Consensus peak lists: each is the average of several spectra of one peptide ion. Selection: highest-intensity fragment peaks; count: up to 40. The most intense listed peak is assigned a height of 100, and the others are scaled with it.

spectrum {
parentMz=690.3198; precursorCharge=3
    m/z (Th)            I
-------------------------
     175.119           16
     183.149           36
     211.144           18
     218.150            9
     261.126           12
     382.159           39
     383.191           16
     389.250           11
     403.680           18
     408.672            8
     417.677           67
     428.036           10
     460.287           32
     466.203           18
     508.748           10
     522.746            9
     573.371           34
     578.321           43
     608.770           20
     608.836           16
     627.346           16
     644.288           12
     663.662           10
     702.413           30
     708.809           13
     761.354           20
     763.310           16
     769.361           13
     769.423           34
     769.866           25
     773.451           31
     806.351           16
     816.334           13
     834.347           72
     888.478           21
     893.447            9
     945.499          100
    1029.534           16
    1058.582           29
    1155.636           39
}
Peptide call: AGTHDSH(+79.97)GAPLGDAEIALTR (prob. 99%)
Modified residues: phosphorylation on H7; Monoisotopic mass: 2067.9375 Da; Bonds covered: 10 of 19; Protein's organism: Escherichia coli
Matched peaks: 175.119 = y1, 389.250 = y3, 460.287 = y4, 573.371 = y5, 702.413 = y6, 773.451 = y7, 888.478 = y8, 945.499 = y9, 1058.582 = y10, 1155.636 = y11, 578.321 = y11++, 383.191 = int PLGD

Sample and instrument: Taxon: Escherichia coli. Note that fragmentation was by HCD.